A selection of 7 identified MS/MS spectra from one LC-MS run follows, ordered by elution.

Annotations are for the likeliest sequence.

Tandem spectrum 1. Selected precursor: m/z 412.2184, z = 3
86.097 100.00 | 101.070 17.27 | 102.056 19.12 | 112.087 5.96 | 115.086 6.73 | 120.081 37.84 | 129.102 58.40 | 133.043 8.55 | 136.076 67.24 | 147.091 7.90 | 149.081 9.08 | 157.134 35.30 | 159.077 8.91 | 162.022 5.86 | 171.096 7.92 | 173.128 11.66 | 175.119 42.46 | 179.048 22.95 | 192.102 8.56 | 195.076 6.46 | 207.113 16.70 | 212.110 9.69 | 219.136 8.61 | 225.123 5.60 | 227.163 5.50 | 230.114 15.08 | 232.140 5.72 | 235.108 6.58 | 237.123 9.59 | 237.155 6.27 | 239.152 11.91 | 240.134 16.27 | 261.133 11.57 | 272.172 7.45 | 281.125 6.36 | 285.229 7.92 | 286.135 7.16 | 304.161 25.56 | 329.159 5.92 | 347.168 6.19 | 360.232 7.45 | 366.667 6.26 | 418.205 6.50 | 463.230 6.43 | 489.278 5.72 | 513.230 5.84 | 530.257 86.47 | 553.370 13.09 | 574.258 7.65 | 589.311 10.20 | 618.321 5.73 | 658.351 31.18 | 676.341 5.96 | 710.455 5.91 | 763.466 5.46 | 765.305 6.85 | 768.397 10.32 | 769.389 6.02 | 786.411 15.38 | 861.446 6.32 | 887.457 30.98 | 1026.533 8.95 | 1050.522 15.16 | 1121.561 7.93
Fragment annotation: 175.119 is y(1); 304.161 is y(2); 530.257 is y(4); 658.351 is y(5); 786.411 is y(6); 887.457 is y(7); 1050.522 is y(8); 1121.561 is y(9); 513.230 is y(4)-NH3; 768.397 is y(6)-H2O; 769.389 is y(6)-NH3; 157.134 is a(2); 207.113 is internal-AY-CO; 230.114 is internal-TQ; 235.108 is internal-AY; 86.097 is imm(L/I); 101.070 is imm(Q); 102.056 is imm(E); 112.087 is imm(R-NH3); 136.076 is imm(Y)
Rank 1: LAYTQKPEER
Reliability: 99%
Next best: none found

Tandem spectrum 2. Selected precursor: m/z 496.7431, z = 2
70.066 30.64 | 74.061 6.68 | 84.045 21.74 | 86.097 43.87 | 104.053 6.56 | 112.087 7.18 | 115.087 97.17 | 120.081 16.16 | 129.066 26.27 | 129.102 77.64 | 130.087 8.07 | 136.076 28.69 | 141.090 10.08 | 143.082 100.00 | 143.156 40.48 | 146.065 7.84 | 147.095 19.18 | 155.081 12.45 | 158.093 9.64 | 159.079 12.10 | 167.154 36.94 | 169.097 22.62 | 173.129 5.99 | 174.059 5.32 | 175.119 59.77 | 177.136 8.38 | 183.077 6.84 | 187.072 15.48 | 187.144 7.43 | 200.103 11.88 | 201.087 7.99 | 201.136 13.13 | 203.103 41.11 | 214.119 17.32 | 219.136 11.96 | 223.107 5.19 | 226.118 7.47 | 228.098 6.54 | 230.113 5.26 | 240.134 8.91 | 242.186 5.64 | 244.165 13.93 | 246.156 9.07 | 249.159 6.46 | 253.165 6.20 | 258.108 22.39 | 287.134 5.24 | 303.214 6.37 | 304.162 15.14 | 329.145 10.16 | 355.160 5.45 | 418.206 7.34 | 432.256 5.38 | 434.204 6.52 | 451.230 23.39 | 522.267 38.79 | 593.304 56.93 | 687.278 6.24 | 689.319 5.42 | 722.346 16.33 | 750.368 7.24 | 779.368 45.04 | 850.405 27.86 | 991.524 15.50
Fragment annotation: 175.119 is y(1); 304.162 is y(2); 451.230 is y(3); 522.267 is y(4); 593.304 is y(5); 722.346 is y(6); 779.368 is y(7); 850.405 is y(8); 143.082 is b(2); 214.119 is b(3); 689.319 is b(8); 158.093 is y(1)-NH3; 287.134 is y(2)-NH3; 434.204 is y(3)-NH3; 115.087 is a(2); 129.066 is internal-AG; 183.077 is internal-EA-H2O; 187.072 is internal-GE; 200.103 is internal-AAG; 201.087 is internal-EA; 258.108 is internal-AGE; 329.145 is internal-AAGE; 84.045 is imm(E-H2O); 112.087 is imm(R-NH3); 120.081 is imm(F)
Rank 1: AAAGEAAFER
Reliability: 99%
Next best: none found

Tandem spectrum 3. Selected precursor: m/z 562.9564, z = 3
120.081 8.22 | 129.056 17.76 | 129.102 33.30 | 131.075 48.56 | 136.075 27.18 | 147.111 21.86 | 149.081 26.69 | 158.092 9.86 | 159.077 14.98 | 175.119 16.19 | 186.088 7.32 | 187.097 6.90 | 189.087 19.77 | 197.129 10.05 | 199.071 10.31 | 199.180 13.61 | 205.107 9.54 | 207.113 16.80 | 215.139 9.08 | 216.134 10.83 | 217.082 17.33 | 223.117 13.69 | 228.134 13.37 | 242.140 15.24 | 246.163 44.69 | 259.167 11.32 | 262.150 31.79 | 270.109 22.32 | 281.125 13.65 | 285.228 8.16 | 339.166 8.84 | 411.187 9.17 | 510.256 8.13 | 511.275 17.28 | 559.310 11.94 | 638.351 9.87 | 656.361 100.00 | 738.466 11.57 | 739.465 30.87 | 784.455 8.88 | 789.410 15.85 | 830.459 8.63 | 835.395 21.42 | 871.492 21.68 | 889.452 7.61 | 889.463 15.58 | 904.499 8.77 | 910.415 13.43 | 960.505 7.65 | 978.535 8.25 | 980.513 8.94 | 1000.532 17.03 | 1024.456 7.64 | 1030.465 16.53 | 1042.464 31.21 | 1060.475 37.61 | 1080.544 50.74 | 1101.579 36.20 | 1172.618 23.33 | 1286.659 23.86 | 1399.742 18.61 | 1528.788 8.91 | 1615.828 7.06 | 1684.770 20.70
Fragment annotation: 147.111 is y(1); 559.310 is y(5); 656.361 is y(6); 784.455 is y(7); 871.492 is y(8); 1000.532 is y(9); 1101.579 is y(10); 1172.618 is y(11); 1286.659 is y(12); 1399.742 is y(13); 1528.788 is y(14); 1615.828 is y(15); 159.077 is b(2); 129.102 is y(1)-H2O; 223.117 is y(4)-NH3++; 638.351 is y(6)-H2O; 270.109 is b(3)-H2O; 411.187 is internal-PPSE; 510.256 is internal-PPSEV
Rank 1: ASELNATESKPPSEVK
Reliability: 99%
Next best: none found

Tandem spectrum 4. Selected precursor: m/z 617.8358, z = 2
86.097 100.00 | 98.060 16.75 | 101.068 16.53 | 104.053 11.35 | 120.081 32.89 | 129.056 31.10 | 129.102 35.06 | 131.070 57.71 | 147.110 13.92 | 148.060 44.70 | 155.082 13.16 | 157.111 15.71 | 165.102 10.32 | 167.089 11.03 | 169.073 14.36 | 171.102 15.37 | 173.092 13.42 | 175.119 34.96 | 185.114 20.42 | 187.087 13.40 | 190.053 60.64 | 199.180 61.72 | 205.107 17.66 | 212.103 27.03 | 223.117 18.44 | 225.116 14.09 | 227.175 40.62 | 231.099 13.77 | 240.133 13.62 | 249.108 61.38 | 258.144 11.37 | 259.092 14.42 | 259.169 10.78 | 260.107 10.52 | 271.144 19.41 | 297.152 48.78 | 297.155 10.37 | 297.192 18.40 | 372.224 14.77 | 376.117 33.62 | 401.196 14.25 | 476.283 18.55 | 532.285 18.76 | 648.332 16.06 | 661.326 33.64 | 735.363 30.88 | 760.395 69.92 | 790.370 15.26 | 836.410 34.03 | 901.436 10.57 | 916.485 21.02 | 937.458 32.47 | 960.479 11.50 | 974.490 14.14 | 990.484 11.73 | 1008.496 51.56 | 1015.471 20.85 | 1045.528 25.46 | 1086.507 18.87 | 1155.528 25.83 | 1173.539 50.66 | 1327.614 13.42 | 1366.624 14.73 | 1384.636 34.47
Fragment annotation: 175.119 is y(1); 476.283 is y(4); 648.332 is y(6); 735.363 is y(7); 836.410 is y(8); 937.458 is y(9); 1008.496 is y(10); 227.175 is b(2); 990.484 is y(10)-H2O; 199.180 is a(2); 86.097 is imm(L/I)
Rank 1: LLATTSGDTTVR
Reliability: 99%
Next best: none found

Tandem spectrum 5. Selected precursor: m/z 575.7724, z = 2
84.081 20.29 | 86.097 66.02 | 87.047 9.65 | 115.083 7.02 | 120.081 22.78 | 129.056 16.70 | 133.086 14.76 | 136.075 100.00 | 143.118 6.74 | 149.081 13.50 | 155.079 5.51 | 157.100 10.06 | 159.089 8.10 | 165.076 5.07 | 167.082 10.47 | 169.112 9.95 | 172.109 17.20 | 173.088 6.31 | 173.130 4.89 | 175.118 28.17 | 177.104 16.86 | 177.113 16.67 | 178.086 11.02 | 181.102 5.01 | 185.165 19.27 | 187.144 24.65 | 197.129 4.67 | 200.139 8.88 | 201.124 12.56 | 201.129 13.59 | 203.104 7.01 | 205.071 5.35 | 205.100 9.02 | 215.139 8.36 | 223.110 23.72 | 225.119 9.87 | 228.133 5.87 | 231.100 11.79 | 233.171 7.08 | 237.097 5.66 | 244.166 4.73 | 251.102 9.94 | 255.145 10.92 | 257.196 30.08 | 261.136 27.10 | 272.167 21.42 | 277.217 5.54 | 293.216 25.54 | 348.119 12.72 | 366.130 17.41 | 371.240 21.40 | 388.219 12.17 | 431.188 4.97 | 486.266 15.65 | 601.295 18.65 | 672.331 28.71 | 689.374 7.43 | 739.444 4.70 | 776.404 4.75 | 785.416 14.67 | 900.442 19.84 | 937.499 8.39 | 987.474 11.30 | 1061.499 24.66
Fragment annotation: 175.118 is y(1); 371.240 is y(3); 486.266 is y(4); 601.295 is y(5); 672.331 is y(6); 785.416 is y(7); 900.442 is y(8); 987.474 is y(9); 251.102 is b(2); 366.130 is b(3); 255.145 is y(2)-NH3; 348.119 is b(3)-H2O; 223.110 is a(2); 197.129 is internal-VP; 86.097 is imm(L/I); 136.075 is imm(Y)
Rank 1: YSDLADDVPR
Reliability: 99%
Next best: none found

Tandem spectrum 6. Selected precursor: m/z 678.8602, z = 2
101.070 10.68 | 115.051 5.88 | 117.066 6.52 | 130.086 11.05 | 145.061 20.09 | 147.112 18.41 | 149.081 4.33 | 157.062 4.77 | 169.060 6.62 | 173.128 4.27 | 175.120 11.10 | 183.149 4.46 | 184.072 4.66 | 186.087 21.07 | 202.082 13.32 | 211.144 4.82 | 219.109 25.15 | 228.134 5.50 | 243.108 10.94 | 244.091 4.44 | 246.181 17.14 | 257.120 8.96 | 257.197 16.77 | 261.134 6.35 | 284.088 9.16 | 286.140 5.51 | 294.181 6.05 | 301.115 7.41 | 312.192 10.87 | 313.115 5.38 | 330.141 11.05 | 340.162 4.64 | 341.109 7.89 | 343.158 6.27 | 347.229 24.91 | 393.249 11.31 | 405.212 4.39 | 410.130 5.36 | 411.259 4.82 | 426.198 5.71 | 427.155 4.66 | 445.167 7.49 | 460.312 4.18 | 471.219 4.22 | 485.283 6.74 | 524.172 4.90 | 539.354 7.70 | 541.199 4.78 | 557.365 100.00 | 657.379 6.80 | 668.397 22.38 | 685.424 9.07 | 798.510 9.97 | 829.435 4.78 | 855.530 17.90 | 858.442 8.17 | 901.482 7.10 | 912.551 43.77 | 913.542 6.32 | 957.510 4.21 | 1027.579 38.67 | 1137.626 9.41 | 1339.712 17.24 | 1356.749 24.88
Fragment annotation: 147.112 is y(1); 246.181 is y(2); 347.229 is y(3); 460.312 is y(4); 557.365 is y(5); 685.424 is y(6); 798.510 is y(7); 855.530 is y(8); 912.551 is y(9); 1027.579 is y(10); 145.061 is b(2); 202.082 is b(3); 330.141 is b(4); 445.167 is b(5); 130.086 is y(1)-NH3; 539.354 is y(5)-H2O; 668.397 is y(6)-NH3; 1137.626 is y(11)-H2O; 184.072 is b(3)-H2O; 313.115 is b(4)-NH3; 427.155 is b(5)-H2O; 541.199 is b(7)-H2O; 117.066 is a(2); 115.051 is internal-GG; 183.149 is internal-PL-CO; 186.087 is internal-GQ; 211.144 is internal-PL; 228.134 is internal-GGL; 243.108 is internal-GGQ; 244.091 is internal-QD; 294.181 is internal-PLT-H2O; 301.115 is internal-GQD; 312.192 is internal-PLT; 411.259 is internal-PLTV; 101.070 is imm(Q)
Rank 1: SGGQDGGLQPLTVK
Reliability: 99%
Next best: none found

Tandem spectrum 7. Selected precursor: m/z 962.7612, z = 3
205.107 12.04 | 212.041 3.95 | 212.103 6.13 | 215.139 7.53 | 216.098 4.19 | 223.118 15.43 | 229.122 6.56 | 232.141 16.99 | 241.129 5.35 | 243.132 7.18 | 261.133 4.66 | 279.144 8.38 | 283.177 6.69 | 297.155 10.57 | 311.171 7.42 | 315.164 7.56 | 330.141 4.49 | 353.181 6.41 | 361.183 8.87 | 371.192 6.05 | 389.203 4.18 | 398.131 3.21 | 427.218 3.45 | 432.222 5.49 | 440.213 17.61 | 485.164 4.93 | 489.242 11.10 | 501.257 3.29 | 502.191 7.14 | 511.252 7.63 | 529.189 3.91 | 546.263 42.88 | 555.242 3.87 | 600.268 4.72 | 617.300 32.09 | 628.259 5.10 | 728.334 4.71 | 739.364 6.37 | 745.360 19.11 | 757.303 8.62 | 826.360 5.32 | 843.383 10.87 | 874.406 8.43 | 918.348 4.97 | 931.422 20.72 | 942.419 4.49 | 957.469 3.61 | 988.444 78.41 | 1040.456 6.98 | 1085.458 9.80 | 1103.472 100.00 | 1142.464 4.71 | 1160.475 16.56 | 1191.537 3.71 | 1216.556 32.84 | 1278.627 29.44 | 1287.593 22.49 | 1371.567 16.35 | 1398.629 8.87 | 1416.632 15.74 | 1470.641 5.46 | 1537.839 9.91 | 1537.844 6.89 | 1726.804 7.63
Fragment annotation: 232.141 is y(2); 361.183 is y(3); 432.222 is y(4); 489.242 is y(5); 546.263 is y(6); 617.300 is y(7); 745.360 is y(8); 874.406 is y(9); 931.422 is y(10); 988.444 is y(11); 1103.472 is y(12); 1216.556 is y(13); 1287.593 is y(14); 1416.632 is y(15); 1726.804 is y(19); 243.132 is b(2); 843.383 is b(8); 1160.475 is b(11); 1371.567 is b(14); 1470.641 is b(15); 600.268 is y(7)-NH3; 728.334 is y(8)-NH3; 1085.458 is y(12)-H2O; 1398.629 is y(15)-H2O; 440.213 is b(4)-H2O; 555.242 is b(5)-NH3; 826.360 is b(8)-NH3; 1142.464 is b(11)-H2O; 215.139 is a(2); 212.103 is internal-PGG; 216.098 is internal-SQ; 311.171 is internal-PGGV; 330.141 is internal-SQN; 511.252 is internal-PGGVEA
Rank 1: EISQNGDVSDDPGGVEAIDGGEQAGGAEGR
Reliability: 95%
Next best: none found

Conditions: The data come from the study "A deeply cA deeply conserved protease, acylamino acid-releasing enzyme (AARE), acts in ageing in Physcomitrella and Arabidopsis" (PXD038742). Conditions of this sample: organism: Physcomitrella patens. The protein sample was treated with trypsin for digestion. Analysis was carried out on Q Exactive.